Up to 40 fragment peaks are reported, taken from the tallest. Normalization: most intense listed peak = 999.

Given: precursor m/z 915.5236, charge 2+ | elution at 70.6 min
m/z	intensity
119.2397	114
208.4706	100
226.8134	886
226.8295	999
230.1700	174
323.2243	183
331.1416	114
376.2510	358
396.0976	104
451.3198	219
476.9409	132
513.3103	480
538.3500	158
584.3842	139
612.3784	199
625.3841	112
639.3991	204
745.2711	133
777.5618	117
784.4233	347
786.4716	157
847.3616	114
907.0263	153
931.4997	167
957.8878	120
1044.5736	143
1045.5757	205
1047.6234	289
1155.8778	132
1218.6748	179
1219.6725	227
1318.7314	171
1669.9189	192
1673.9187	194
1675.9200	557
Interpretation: [+304.2071]-AHVGDFIFTSK[+304.2071]
Match confidence: 99%
Precursor error: -0.3 ppm
Explained intensity: 38%
Cleavages seen: 9 of 10
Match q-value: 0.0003
Order not shown by the fragments: G4-D5
Assigned peaks:
  451.3198 y1
  538.3500 y2
  639.3991 y3
  786.4716 y4
  1218.6748 y8
  376.2510 b1
  513.3103 b2
  612.3784 b3
  784.4233 b5
  931.4997 b6
  1044.5736 b7
  584.3842 a3
  907.0263 precursor-NH3 2+
  1219.6725 y8 M+1

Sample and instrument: enzyme=trypsin. Source instrument: Orbitrap Fusion Lumos.